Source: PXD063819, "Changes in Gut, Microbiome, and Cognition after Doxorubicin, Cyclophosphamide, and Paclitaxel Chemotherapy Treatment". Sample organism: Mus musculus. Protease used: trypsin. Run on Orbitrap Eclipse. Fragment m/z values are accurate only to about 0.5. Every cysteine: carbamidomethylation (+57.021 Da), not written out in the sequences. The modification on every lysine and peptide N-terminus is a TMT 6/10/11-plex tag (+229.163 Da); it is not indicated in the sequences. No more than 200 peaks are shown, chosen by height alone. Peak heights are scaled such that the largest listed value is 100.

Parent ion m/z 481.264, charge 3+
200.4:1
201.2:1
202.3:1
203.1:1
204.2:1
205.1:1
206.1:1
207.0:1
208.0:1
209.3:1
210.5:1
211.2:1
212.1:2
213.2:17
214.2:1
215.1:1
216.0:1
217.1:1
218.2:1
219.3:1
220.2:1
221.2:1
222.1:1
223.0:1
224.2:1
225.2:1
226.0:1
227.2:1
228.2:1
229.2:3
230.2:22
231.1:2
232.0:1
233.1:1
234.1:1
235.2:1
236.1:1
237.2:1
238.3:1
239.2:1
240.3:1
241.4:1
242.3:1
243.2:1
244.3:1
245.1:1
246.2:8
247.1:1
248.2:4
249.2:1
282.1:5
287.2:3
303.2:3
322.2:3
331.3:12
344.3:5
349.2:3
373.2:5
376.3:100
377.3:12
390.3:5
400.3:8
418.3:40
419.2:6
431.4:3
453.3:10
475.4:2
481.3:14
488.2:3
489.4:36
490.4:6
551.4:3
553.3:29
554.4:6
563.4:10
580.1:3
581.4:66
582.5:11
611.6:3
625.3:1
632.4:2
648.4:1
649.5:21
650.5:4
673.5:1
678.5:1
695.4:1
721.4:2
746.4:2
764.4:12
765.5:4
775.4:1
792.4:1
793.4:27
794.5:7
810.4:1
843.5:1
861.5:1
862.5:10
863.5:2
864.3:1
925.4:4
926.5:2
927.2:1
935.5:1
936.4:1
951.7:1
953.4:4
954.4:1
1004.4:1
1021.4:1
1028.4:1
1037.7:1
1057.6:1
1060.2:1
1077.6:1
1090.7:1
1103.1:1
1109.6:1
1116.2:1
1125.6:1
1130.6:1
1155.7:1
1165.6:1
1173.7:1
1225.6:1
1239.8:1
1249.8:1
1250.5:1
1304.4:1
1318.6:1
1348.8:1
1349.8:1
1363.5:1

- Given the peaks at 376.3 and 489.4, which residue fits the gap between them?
  The spacing comes out at 113.1. That corresponds to leucine or isoleucine (L/I), residue mass 113.1.

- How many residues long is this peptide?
  It contains 8 residues.

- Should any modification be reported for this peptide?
  Modifications to report: none.

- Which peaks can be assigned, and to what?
  a1 303.2
b1 331.3
y1 376.3
y1 13C 377.3
a2 390.3
b2-H2O 400.3
b2 418.3
b2 13C 419.2
y5 2+ 431.4
precursor-H2O 3+ 475.4
y2 489.4
y2 13C 490.4
a3 553.3
b3-H2O 563.4
b3 581.4
b3 13C 582.5
y3 649.5
y3 13C 650.5
y4 764.4
y4 13C 765.5
b5 793.4
b5 13C 794.5
b6 953.4
b6 13C 954.4

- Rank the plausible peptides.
  TSYPDCIK - 0.99

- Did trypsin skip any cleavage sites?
  None present.

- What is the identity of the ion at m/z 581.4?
  Peak m/z 581.4 -> b3: the first 3 residues (TSY), charge 1+.

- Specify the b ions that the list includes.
  b1, b2, b3, b5 and b6.